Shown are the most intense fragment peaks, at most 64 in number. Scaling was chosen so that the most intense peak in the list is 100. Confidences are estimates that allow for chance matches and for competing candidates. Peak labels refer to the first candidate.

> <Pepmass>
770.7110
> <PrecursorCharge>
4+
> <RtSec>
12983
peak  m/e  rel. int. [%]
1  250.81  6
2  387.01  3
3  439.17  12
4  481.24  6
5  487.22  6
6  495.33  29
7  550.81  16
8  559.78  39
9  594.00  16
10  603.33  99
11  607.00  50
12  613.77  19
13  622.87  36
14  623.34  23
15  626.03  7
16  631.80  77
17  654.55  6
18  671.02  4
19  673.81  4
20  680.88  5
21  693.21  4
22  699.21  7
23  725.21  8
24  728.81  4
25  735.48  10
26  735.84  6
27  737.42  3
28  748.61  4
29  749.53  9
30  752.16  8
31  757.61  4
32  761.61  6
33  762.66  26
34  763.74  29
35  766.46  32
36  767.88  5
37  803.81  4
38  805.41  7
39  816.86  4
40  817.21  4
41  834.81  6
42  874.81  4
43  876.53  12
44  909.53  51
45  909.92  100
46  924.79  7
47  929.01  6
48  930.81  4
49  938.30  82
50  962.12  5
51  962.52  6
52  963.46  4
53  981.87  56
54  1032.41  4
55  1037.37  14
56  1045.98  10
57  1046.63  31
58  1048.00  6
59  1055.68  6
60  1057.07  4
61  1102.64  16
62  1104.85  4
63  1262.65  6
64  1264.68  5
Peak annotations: none made
Top candidate: unknown

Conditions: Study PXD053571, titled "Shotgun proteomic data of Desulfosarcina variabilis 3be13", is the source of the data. Taxon: Desulfosarcina variabilis str. Montpellier. Recorded for this sample: strain: 3be13; material: cell pellet. Proteins were digested with trypsin. Recorded on Bruker Daltonics amaZon series. Fragment masses are of low resolution, good to about 0.5 m/z.